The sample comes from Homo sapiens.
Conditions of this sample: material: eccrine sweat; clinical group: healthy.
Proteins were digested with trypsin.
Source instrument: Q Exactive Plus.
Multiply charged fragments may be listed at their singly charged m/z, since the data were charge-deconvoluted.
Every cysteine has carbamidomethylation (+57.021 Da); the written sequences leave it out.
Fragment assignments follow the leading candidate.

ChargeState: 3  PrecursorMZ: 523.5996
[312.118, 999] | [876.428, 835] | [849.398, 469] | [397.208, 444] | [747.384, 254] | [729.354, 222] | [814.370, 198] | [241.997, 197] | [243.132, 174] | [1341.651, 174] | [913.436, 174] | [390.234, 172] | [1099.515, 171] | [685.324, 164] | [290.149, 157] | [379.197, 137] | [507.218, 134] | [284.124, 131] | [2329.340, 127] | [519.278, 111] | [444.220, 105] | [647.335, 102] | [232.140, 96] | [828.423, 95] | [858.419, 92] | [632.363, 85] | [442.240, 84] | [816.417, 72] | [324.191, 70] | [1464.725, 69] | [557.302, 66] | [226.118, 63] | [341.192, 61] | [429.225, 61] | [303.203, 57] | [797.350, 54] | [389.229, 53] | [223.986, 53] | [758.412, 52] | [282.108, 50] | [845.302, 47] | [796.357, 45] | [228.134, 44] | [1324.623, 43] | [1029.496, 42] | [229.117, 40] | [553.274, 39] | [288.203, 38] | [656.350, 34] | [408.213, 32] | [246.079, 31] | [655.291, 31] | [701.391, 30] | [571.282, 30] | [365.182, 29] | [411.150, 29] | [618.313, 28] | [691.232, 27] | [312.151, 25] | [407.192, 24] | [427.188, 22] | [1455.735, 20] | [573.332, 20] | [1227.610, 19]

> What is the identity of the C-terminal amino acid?
K (lysine).

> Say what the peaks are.
b2 = 228.134, y3 = 341.192, y4 = 442.240, y5-H2O = 553.274, y5 = 571.282, b5 = 656.350, y6 = 685.324, y7-H2O = 796.357, y7 = 814.370, y8 = 913.436, y9 = 1099.515, y10 = 1227.610, y11-NH3 = 1324.623, y11 = 1341.651

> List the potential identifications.
NINKWVENETHGK, 99%